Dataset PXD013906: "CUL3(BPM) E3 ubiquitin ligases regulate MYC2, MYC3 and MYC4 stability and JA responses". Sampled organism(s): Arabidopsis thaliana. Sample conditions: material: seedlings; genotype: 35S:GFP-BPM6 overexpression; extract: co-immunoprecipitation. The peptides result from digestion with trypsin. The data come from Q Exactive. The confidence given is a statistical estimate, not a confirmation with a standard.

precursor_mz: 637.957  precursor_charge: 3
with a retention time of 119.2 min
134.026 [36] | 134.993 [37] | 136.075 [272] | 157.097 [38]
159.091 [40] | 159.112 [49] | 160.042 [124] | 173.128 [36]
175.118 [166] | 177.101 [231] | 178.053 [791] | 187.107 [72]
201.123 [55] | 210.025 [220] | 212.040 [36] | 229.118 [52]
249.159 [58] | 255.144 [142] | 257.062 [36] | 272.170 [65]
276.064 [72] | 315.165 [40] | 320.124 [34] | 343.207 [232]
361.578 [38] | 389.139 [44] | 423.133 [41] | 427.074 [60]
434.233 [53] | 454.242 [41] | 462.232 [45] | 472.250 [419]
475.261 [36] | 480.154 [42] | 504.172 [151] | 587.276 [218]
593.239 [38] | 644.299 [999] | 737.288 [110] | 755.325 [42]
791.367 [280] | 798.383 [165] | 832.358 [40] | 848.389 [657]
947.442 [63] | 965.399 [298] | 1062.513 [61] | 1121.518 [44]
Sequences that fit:
* SGLGFC[+57.0215]DLDVGFGDEAPR (99%)
Modified residues: carbamidomethylation on C6; Formula: C82H122N22O29S; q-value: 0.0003; Protein: Photosynthetic NDH subunit of lumenal location 4, chloroplastic (PNSL4, Q9SCY3); Species: Arabidopsis thaliana; Residues the ladder does not order: S1-G4, C6-D7, L8-D9
Annotated peaks:
644.299: y6
848.389: y8
472.250: y4
965.399: b9
791.367: y7
343.207: y3
587.276: y5
175.118: y1
504.172: C[+57.0215]DLD internal
255.144: y2-NH3
737.288: b7
276.064: C[+57.0215]D internal
272.170: y2
201.123: DL-CO internal
229.118: DL internal
462.232: b5
480.154: GFC[+57.0215]D internal
423.133: FC[+57.0215]D internal
454.242: y4-H2O
315.165: b4
832.358: b8-H2O
157.097: VG internal
320.124: FGD internal